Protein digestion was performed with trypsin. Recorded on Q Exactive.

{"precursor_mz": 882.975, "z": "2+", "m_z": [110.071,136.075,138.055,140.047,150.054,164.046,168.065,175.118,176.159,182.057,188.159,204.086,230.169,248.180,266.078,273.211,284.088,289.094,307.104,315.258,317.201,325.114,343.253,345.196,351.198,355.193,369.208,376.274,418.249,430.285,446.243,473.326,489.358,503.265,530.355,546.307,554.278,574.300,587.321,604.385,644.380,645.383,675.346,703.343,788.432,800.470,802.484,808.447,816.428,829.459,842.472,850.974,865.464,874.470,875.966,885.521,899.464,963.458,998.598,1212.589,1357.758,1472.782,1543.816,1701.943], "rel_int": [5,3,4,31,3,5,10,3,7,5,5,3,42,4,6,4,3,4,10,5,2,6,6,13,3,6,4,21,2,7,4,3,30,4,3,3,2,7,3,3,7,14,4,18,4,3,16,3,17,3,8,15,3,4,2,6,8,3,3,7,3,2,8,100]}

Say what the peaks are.
y1	376.274
y2	489.358
y3	604.385
y5	802.484
b1	345.196
b2	446.243
b3	503.265
b4	574.300
b5	703.343
b6	816.428
b7	963.458
y6-CH4SO	885.521
y7-CH4SO	998.598
y8-H2O(2+)	587.321
b7-CH4SO	899.464
b10-CH4SO	1212.589
a1	317.201
a2	418.249
a4	546.307
a5	675.346
a6	788.432
precursor-CH4SO(2+)	850.974
cleaved tag	230.169

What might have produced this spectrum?
[+229.1629]-DTGAELM[+15.9949]PTDIK[+229.1629] (prob. 99%)

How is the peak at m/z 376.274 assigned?
m/z 376.274, ion y1, the last residue (K), charge 1+.

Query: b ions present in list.
b1, b2, b3, b4, b5, b6 and b7.

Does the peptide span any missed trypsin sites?
No site was missed.